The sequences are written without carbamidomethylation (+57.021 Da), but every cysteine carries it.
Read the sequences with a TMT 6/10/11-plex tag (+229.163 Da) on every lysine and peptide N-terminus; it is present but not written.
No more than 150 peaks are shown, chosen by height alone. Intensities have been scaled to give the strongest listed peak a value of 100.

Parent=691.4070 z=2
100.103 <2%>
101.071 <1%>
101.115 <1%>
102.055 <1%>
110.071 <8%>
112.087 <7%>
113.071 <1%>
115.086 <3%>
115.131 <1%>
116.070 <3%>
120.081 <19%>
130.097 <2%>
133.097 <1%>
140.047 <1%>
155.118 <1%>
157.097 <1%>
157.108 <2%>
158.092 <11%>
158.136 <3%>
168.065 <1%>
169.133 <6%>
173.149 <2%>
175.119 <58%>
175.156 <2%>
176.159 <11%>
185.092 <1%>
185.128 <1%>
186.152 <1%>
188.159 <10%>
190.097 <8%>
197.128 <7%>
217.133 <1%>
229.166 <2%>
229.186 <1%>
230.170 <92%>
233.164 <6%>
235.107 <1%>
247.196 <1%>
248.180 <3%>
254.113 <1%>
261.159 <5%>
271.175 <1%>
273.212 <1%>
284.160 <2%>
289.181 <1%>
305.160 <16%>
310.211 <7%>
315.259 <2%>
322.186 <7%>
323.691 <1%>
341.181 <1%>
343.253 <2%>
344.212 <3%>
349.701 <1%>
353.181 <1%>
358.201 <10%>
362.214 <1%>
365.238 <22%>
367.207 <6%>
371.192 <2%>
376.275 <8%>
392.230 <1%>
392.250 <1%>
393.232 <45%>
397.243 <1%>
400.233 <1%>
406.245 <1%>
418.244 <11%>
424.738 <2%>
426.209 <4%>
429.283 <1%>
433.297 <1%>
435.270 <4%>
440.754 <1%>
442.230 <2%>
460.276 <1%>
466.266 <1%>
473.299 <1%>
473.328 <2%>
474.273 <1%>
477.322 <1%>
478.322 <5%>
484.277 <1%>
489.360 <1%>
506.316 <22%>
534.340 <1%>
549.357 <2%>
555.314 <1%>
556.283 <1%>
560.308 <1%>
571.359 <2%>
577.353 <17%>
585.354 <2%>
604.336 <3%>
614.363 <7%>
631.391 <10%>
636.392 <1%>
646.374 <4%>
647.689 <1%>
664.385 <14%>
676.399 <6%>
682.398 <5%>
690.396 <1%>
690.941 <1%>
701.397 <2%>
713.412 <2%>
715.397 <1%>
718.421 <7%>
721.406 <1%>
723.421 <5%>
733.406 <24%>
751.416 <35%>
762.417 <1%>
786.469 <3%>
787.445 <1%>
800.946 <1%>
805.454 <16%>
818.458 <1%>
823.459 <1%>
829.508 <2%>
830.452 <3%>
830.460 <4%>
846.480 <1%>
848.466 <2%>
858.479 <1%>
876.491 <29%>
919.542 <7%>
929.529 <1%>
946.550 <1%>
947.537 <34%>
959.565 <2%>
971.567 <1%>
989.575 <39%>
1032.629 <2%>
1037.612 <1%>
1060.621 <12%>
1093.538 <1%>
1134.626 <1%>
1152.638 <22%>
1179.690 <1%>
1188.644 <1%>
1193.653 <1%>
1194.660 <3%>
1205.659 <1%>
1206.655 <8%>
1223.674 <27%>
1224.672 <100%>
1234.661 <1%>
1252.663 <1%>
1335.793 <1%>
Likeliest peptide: YLASSPVLFR
Assignment confidence: 99%
Next best: -
Matched intensity: 66%; Bonds covered: 9 of 9; Specificity: one end was not made by the enzyme; Residues the ladder does not order: none
Annotation:
- 112.087: imm R-NH3
- 120.081: imm F
- 157.097: int. SP-CO
- 157.108: y1-H2O
- 158.092: y1-NH3
- 169.133: int. PV-CO
- 175.119: y1
- 185.092: int. SP
- 185.128: int. LA
- 197.128: int. PV
- 230.170: intact tag
- 233.164: int. LF-CO
- 261.159: int. LF
- 284.160: int. SPV
- 305.160: y2-NH3
- 310.211: int. PVL
- 322.186: y2
- 365.238: a1
- 371.192: int. SSPV
- 393.232: b1
- 397.243: int. SPVL
- 418.244: y3-NH3
- 435.270: y3
- 478.322: a2
- 506.316: b2
- 534.340: y4
- 549.357: a3
- 577.353: b3
- 614.363: y5-NH3
- 631.391: y5
- 636.392: a4
- 646.374: b4-H2O
- 664.385: b4
- 682.398: prec-H2O²⁺
- 701.397: y6-NH3
- 718.421: y6
- 723.421: a5
- 733.406: b5-H2O
- 751.416: b5
- 787.445: y7-H2O
- 805.454: y7
- 830.460: b6-H2O
- 848.466: b6
- 858.479: y8-H2O
- 876.491: y8
- 919.542: a7
- 929.529: b7-H2O
- 947.537: b7
- 971.567: y9-H2O
- 989.575: y9
- 1032.629: a8
- 1060.621: b8

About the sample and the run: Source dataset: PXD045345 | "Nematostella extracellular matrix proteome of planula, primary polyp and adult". The sample was taken from Nematostella vectensis. Sample details: material: decellularized mesoglea (extracellular matrix). The protease here was trypsin. For these measurements the instrument was Q Exactive.